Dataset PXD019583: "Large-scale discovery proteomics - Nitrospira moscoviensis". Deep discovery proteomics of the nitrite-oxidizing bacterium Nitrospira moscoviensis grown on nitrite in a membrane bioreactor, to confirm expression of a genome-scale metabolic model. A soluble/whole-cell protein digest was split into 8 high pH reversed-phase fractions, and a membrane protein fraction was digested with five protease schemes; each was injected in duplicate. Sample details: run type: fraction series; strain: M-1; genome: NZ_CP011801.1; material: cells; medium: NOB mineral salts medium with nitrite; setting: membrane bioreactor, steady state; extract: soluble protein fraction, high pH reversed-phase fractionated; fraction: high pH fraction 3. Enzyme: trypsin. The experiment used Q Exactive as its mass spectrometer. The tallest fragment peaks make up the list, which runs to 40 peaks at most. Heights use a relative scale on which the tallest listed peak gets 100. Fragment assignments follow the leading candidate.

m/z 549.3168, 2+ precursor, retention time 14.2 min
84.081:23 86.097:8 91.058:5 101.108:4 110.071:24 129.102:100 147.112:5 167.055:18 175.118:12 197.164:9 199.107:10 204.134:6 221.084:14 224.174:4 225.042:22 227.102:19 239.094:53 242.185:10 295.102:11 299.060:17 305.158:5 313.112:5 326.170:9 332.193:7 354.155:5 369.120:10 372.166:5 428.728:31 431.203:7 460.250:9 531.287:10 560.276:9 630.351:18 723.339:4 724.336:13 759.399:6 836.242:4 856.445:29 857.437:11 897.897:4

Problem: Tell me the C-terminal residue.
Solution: Lysine, symbol K.

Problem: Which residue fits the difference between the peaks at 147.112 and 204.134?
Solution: Peak-to-peak difference 57.022; matches glycine (G), residue mass 57.021.

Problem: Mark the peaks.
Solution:
- y1 +K, 147.112
- y2 +G, 204.134
- y3 +Q, 332.193
- y5 +GA, 460.250
- y6 +A, 531.287
- y7 +V, 630.351
- y8 +E, 759.399
- y9 +P, 856.445
- y9²⁺, 428.728
- b2 +KL, 242.185
- y1-H2O, 129.102
- b2-H2O, 224.174
- a1, 101.108
- int. PEV, 326.170
- K-NH3 immonium, 84.081
- L/I immonium, 86.097

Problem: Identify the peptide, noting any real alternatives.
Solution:
- KLPEVAGAQGK, 99%

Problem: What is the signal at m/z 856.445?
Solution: For m/z 856.445, the assignment is y9: the last 9 residues (PEVAGAQGK), charge 1+.